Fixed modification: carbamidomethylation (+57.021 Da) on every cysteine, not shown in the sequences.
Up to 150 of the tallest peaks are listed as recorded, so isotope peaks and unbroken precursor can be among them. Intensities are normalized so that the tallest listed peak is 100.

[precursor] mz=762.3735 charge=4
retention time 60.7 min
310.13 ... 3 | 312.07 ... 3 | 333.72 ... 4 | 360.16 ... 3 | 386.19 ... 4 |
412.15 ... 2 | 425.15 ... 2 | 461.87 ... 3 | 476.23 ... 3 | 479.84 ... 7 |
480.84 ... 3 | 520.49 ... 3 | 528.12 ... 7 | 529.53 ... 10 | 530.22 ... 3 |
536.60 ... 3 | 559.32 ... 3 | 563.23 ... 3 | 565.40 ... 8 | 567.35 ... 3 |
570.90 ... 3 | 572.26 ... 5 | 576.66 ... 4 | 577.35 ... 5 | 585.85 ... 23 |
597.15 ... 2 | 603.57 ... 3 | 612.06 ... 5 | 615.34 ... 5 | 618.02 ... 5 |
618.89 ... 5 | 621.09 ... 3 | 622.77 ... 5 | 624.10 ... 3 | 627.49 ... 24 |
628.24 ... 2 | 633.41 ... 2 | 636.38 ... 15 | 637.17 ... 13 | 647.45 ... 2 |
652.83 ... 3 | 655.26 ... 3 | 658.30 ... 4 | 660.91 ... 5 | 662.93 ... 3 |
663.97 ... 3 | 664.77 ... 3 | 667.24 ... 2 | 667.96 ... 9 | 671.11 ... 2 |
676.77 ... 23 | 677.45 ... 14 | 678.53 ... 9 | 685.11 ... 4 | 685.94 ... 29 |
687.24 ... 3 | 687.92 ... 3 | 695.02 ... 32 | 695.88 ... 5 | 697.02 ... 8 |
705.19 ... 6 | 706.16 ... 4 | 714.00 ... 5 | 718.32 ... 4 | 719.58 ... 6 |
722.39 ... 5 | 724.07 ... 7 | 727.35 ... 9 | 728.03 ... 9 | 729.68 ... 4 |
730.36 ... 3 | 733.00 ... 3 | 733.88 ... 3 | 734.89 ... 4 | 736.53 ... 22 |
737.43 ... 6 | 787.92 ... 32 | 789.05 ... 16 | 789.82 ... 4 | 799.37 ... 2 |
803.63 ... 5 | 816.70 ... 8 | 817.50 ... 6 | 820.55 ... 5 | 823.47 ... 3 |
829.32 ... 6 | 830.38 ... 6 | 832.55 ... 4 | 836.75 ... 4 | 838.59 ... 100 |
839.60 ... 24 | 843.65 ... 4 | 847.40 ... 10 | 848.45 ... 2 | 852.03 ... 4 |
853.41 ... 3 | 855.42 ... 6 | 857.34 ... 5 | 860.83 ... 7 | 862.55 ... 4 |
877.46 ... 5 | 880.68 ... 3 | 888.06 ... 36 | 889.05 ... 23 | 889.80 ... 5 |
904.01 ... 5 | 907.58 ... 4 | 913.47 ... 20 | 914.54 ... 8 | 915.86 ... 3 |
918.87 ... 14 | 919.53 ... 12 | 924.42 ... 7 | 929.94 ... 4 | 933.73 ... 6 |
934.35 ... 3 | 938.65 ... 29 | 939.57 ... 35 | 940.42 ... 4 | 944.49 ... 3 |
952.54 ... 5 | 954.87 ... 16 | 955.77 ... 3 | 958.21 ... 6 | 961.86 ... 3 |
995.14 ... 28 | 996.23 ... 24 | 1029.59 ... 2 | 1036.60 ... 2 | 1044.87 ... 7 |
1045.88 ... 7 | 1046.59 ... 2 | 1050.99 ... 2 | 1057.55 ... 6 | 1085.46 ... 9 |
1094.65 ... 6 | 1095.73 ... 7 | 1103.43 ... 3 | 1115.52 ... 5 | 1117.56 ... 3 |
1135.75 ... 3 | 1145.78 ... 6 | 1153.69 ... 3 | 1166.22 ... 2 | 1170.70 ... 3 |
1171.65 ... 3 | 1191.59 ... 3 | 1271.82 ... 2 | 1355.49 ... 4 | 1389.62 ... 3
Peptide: YKAEEHTVVLTVTGEPCHFPFQYHR picked at isotope +1 (confidence 90%)
Chemical formula: C139H201N37O39S
Intensity explained: 37%
Source protein: Coagulation factor XII (F12, P00748)
Protein positions: 31-55
Protein's organism: Homo sapiens
Observed mass: 3045.465 Da (M+1 peak)
Order not fixed by the main ion series: Y1-K2, A3-V8, G14-E15, P16-F19, P20-R25
Ion assignments:
838.59 → y13(2+)
888.06 → y14(2+)
787.92 → y12(2+)
695.02 → y10(2+)
685.94 → b12(2+)
938.65 → y15(2+)
995.14 → y16(2+)
585.85 → b10(2+) or b16(3+)
676.77 → b12-18(2+)
736.53 → b13(2+)
636.38 → b11(2+)
918.87 → y23(3+)
847.40 → y6
529.53 → b9(2+)
727.35 → b13-18(2+)
697.02 → y17(3+)
1057.55 → b9
1170.70 → b10
1171.65 → b10 13C
848.45 → y6 13C

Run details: Taxonomy: Homo sapiens. Sample conditions: material: blood plasma, immunodepleted of 14 abundant proteins. Digest: trypsin. The fragmentation method was CID, and the measurements were made on LTQ Orbitrap Elite. Expect fragment mass errors of up to 0.5 m/z.